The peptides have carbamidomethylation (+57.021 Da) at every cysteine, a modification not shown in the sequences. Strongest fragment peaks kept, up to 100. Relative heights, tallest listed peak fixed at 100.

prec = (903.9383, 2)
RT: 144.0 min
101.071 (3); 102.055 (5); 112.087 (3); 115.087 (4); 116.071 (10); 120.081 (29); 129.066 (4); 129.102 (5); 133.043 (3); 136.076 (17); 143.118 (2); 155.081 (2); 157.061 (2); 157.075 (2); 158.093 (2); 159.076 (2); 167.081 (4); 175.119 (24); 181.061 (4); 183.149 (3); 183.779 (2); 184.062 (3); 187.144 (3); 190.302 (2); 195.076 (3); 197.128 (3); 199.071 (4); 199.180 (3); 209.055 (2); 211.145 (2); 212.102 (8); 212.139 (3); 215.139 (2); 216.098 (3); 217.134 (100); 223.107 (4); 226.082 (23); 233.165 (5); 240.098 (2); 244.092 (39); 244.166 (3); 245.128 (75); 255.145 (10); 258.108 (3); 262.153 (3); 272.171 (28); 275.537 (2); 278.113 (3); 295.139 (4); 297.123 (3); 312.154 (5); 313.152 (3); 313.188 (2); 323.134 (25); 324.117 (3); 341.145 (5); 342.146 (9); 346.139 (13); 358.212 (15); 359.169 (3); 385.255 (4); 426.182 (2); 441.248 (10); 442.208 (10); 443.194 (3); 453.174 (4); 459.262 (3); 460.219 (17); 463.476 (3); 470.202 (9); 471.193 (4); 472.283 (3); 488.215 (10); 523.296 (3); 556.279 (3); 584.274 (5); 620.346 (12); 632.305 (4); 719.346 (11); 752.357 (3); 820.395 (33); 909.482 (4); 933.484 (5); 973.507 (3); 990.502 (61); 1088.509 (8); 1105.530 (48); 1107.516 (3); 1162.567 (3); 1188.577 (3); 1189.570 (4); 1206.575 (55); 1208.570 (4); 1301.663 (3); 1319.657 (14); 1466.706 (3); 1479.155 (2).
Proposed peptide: ENPFLTN(+0.98)GITSCSLPR (0.99)
Mods: deamidation on N7
Elemental formula: C77H123N21O27S
Calculated monoisotopic mass: 1805.8618 Da
Intensity explained: 75%
Species: Homo sapiens
Observed mass: 1805.862 Da
Residues whose order the peaks leave open: E1-N2, S11-C12
Fragment matches: internal PF-CO at 217.134, internal PF at 245.128, y9+ at 990.502, y11+ at 1206.575, y10+ at 1105.530, b2+ at 244.092, y7+ at 820.395, Imm-F at 120.081, y2+ at 272.171, b3-H2O+ at 323.134, y1+ at 175.119, b2-H2O+ at 226.082, a4+ at 460.219, internal PFL at 358.212, y12+ at 1319.657, y6+ at 719.346, b4+ at 488.215, y2-NH3+ at 255.145, b4-H2O+ at 470.202, internal NP at 212.102, b3+ at 341.145, y8+ at 933.484, a1+ at 102.055, b5-NH3+ at 584.274, b4-NH3+ at 471.193, y3+ at 385.255, a2+ at 216.098, y11-H2O+ at 1188.577, internal PFLT at 459.262, Imm-R-NH3 at 112.087, y4+ at 472.283, internal LT-CO at 187.144, b3-NH3+ at 324.117, internal NPF at 359.169, internal LP-CO at 183.149, a3+ at 313.152, y12-H2O+ at 1301.663, internal LT-H2O at 197.128, Imm-C(cam) at 133.043, y1-NH3+ at 158.093, internal LP at 211.145, internal LT at 215.139

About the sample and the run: Origin (species): Homo sapiens. Conditions of this sample: strain: HUVEC (primary human umbilical vein endothelial cells); material: endothelial cells; treatment: interleukin 1-beta; extract: cytoplasmic fraction; method: Q Exactive, data-dependent acquisition, label-free. Proteins were digested with trypsin. Fragmentation technique: HCD.